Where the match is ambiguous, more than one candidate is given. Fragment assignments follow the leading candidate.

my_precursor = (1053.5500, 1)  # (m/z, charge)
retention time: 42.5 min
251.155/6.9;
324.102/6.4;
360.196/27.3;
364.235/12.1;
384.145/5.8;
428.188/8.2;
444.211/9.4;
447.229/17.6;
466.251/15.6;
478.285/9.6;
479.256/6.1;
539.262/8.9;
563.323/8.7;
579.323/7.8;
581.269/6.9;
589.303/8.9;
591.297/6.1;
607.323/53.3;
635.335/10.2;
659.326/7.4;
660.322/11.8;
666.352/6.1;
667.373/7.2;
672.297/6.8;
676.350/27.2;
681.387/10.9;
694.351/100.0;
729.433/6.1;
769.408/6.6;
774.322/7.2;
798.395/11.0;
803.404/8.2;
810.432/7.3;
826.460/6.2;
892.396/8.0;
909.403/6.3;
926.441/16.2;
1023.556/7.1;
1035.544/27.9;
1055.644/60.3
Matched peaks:
ion	m/z
b2	251.155
y3	360.196
b3	364.235
LNES internal	444.211
y4	447.229
b4	478.285
a5	579.323
b5-H2O	589.303
b5	607.323
a6	666.352
y6-H2O	672.297
b6-H2O	676.350
b6	694.351
y7	803.404
precursor-H2O	1035.544
Possible peptides:
* HLLNESPML: 99%
PTMs: none; Elemental formula: C46H76N12O14S; Monoisotopic mass: 1052.5325 Da; Precursor error: +9.7 ppm; Share of listed intensity explained: 56%; Bond coverage: 5 of 8; From protein: Nuclear pore complex protein Nup205 (NUP205, Q92621); Stretches of unproven order: H1-L2, P7-L9

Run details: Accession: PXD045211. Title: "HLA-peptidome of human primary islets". In terms of species, the sample is from Homo sapiens. Experimental condition: material: pancreatic islets; clinical group: non-diabetic donor; treatment: none (untreated); extract: HLA class I-bound peptides (W6/32 immunoprecipitation). The samples were not digested with a protease. The spectra were recorded on timsTOF SCP.